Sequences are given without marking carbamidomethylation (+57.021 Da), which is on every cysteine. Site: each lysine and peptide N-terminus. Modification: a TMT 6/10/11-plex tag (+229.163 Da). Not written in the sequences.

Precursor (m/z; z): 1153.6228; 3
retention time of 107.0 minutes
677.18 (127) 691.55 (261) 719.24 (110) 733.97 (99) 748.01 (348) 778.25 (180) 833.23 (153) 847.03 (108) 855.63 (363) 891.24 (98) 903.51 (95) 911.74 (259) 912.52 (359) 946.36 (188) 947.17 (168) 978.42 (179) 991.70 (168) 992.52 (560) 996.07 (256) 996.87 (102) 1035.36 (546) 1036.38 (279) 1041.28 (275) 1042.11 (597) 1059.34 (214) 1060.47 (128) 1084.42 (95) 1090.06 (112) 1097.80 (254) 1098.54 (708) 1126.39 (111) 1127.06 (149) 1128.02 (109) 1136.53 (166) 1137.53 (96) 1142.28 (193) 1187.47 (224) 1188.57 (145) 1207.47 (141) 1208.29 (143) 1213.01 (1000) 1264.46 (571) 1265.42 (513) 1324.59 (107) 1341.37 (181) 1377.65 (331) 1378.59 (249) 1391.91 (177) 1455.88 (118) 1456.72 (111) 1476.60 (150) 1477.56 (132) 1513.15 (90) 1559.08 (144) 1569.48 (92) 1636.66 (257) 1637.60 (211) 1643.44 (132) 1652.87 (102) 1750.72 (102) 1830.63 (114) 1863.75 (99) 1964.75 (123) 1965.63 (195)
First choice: LAAAYNLLQHGITNLCVIGGDGSLTGANIFR
Conf.: very strong, 99%
PTMs: only the fixed ones | Chemical formula: C150[13C]4H249N42[15N]O45S | Calculated mass: 3457.8343 Da | Mass error: +3.5 ppm | Matched intensity: 67% | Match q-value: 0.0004 | From protein: ATP-dependent 6-phosphofructokinase, liver type (Pfkl, P12382)
Marked peaks: 1213.01: b(21)++, 1098.54: b(18)++, 1264.46: y(13), 992.52: b(16)++ or y(28)+++, 1035.36: y(10), 1265.42: y(13) isotope, 855.63: b(14)++, 748.01: b(12)++, 1377.65: y(14), 1036.38: y(10) isotope, 911.74: b(15)++, 1636.66: y(16), 1378.59: y(14) isotope, 1187.47: b(9), 1637.60: y(16) isotope, 946.36: b(7), 1341.37: b(24)++, 778.25: y(7), 978.42: y(9), 1391.91: b(25)++, 1136.53: y(22)++, 833.23: b(6), 1476.60: y(15), 1188.57: b(9) isotope, 1559.08: y(30)++, 1207.47: y(12), 1477.56: y(15) isotope, 677.18: y(6), 1964.75: y(19), 1455.88: b(27)++, 1126.39: b(19)++, 719.24: b(5), 1324.59: b(10), 1863.75: y(18), 891.24: y(8), 1569.48: b(29)++, 1513.15: b(28)++

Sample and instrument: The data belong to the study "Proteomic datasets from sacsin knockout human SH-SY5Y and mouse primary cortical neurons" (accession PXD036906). The sample was taken from Mus musculus. The proteins underwent trypsin digestion. Tandem mass spectra were obtained by CID. Fragment tolerance: 0.5 m/z.